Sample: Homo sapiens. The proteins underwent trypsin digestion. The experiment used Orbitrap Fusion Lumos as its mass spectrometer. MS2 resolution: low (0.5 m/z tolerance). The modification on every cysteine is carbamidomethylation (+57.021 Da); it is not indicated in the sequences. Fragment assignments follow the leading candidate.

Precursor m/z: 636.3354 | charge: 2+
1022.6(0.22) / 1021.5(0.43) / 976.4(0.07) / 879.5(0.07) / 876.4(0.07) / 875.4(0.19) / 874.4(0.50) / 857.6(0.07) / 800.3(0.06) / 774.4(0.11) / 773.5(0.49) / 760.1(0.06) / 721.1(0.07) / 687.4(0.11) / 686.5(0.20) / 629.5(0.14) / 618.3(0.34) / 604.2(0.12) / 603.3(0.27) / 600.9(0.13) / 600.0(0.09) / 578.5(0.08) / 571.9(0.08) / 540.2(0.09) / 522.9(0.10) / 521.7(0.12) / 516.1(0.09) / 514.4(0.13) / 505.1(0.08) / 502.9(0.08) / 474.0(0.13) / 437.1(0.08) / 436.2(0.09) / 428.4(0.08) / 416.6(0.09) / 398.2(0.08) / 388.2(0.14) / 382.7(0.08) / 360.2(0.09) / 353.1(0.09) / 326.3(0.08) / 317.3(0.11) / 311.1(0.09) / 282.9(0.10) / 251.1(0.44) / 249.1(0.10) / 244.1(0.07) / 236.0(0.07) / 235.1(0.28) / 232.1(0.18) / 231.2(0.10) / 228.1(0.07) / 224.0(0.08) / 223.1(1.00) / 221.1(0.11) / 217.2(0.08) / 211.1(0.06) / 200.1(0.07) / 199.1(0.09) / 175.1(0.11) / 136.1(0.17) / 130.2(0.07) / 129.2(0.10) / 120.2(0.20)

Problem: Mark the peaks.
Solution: 317.3 = y3 | 388.2 = y4 | 629.5 = y6 | 686.5 = y7 | 773.5 = y8 | 874.4 = y9 | 1021.5 = y10 | 251.1 = b2 | 398.2 = b3 | 129.2 = y1-H2O | 857.6 = y9-NH3 | 223.1 = a2 | 120.2 = immonium F | 136.1 = immonium Y | 687.4 = y7 iso1 | 774.4 = y8 iso1 | 875.4 = y9 iso1 | 1022.6 = y10 iso1

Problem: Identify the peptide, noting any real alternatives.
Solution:
- SYFTSGLQAGLK (0.99)

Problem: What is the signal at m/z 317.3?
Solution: The identity of the m/z 317.3 peak is y3: the last 3 residues (GLK), charge 1+.

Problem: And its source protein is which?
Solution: Ribonucleoprotein PTB-binding 1 (RAVER1, Q8IY67), residues 490 to 501.

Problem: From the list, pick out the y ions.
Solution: y3, y4, y6, y7, y8, y9 and y10.

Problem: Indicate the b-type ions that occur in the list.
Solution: b2 and b3.